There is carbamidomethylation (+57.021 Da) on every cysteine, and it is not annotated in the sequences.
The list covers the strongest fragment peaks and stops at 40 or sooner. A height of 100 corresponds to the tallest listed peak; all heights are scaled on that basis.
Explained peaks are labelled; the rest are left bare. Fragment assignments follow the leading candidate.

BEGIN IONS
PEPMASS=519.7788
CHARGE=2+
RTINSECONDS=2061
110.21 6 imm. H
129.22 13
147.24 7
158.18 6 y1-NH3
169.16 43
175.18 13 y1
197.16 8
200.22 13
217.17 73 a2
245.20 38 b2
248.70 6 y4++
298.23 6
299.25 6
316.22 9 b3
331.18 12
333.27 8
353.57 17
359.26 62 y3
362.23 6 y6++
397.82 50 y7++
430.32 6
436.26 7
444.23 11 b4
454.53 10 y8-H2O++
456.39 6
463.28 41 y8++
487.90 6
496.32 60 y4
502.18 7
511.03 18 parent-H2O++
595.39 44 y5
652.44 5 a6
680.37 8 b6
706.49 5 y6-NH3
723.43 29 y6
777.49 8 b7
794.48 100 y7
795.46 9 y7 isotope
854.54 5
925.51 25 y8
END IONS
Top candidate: IMAQVHPSR (99%)
Modified residues: none | Chemical formula: C44H75N15O12S | Monoisotopic mass: 1037.5440 Da | Mass error: -0.9 ppm | Explained intensity: 79% | Measured neutral mass: 1037.543 Da | Order taken from the database: none

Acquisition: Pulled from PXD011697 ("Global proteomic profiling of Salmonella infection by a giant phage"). Biological source: Salmonella phage SPN3US. Cleaved with trypsin. MS used: Orbitrap Fusion Lumos. Fragment m/z values are accurate only to about 0.5.